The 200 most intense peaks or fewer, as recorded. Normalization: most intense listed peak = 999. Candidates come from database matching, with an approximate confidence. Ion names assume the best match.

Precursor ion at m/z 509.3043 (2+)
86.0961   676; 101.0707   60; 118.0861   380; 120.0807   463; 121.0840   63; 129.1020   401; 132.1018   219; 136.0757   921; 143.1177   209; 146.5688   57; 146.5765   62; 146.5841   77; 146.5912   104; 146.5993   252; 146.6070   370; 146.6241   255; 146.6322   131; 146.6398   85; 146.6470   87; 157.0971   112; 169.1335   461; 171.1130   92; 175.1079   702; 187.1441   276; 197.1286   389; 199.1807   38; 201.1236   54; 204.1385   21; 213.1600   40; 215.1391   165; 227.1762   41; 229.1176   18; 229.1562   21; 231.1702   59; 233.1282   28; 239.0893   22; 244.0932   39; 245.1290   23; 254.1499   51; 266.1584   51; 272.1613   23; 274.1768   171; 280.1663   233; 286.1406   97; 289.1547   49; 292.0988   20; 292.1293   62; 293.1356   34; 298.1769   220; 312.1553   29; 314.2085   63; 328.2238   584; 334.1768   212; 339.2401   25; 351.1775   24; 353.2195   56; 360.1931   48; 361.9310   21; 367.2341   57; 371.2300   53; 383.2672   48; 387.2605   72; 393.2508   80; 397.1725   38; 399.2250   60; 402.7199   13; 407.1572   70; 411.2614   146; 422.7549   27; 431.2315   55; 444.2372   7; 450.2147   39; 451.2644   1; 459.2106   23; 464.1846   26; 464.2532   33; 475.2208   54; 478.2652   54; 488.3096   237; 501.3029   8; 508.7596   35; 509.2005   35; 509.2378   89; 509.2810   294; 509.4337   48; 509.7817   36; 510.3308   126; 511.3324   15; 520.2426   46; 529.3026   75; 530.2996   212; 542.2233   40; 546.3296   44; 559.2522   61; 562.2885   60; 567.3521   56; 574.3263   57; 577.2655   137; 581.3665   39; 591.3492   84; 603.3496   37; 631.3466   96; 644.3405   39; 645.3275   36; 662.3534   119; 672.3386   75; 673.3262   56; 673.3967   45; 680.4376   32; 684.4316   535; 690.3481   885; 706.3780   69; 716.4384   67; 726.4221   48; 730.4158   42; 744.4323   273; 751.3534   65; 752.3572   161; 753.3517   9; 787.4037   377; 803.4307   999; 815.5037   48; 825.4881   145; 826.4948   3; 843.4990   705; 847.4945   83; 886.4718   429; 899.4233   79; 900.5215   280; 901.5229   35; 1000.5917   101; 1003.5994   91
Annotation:
y1 +V	118.0861
y2 +G	175.1079
y3 +V	274.1768
y4 +L	387.2605
y5 +T	488.3096
y7 +PV	684.4316
y8 +Y	847.4945
b2 +GL	171.1130
b3 +Y	334.1768
b4 +P	431.2315
b5 +V	530.2996
b6 +T	631.3466
b7 +L	744.4323
b8 +V	843.4990
b9 +G	900.5215
y2-H2O	157.0971
b7-H2O	726.4221
b8-H2O	825.4881
a2	143.1177
a6	603.3496
a7	716.4384
a8	815.5037
int PVT-H2O	280.1663
int PVT	298.1769
int VTL	314.2085
int YPV	360.1931
int TLVG	371.2300
int PVTL	411.2614
int PVTLV	510.3308
int PVTLVG	567.3521
imm(L/I)	86.0961
imm(Y)	136.0757
int PVTLV isotope	511.3324
b8-H2O isotope	826.4948
b9 isotope	901.5229
Candidate sequences:
1) GLYPVTLVGV (99%)
Mods: none
Calculated monoisotopic mass: 1016.5906 Da
Intensity explained: 40%
Protein match: Trafficking protein particle complex subunit 9 (TRAPPC9, Q96Q05)
Residues: 641-650

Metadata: Derived from Homo sapiens. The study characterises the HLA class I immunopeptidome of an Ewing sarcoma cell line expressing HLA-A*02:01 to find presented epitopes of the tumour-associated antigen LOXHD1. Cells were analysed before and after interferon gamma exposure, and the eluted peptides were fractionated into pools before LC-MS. Sample details: run type: fraction series; strain: SK-N-MC expressing HLA-A*02:01; material: cells; health: Ewing sarcoma; treatment: untreated; extract: HLA class I peptides (bb7.2 immunoprecipitation); fraction: 2. Proteolytic digestion was not part of the sample preparation. MS/MS acquired on Orbitrap Fusion.